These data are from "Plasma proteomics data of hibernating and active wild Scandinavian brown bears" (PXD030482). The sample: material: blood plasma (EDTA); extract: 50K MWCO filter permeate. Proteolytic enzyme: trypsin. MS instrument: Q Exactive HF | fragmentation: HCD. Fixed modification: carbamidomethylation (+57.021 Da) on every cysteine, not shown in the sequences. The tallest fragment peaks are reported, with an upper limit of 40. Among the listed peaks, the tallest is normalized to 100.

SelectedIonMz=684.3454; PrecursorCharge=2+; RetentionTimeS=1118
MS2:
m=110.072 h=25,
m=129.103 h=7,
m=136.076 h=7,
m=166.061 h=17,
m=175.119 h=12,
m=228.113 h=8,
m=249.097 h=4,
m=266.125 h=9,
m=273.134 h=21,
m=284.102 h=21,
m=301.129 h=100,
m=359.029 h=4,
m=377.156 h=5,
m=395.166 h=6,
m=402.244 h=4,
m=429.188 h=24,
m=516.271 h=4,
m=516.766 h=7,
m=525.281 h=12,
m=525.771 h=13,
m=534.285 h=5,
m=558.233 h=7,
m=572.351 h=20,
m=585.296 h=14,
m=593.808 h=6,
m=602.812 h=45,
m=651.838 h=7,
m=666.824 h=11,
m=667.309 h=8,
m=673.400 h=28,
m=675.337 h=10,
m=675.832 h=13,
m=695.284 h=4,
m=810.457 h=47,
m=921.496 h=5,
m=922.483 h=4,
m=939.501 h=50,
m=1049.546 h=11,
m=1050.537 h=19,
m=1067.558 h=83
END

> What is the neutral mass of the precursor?
First m/z − 1.00728, then × 2: 1366.676 Da.

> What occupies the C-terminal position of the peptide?
Arginine, written R.

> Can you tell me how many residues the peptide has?
Length: 11 residues.

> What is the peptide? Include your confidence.
YHQEHTGLNLR (near certain)

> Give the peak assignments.
* 301.129 = b2
* 1067.558 = y9
* 939.501 = y8
* 810.457 = y7
* 602.812 = y10²⁺
* 673.400 = y6
* 110.072 = immonium H
* 429.188 = b3
* 273.134 = a2
* 572.351 = y5
* 1050.537 = y9-NH3
* 525.771 = y9-NH3²⁺
* 675.832 = prec-NH3²⁺
* 525.281 = y9-H2O²⁺
* 175.119 = y1
* 1049.546 = y9-H2O
* 675.337 = prec-H2O²⁺
* 266.125 = int. HQ
* 558.233 = b4
* 136.076 = immonium Y
* 593.808 = y10-H2O²⁺
* 395.166 = int. HQE
* 534.285 = y9²⁺
* 921.496 = y8-H2O
* 377.156 = int. HQE-H2O
* 402.244 = y3
* 695.284 = b5

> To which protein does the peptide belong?
Apolipoprotein B (APOB, A0A452SJS0, Ursus americanus), residues 3952 to 3962 (not unique: other genes encoding it, 1).

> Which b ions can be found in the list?
b2, b3, b4 and b5.

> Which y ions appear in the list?
y1, y3, y5, y6, y7, y8, y9 and y10.

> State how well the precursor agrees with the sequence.
Calculation gives m/z 684.3444, hence an error of +1.5 ppm.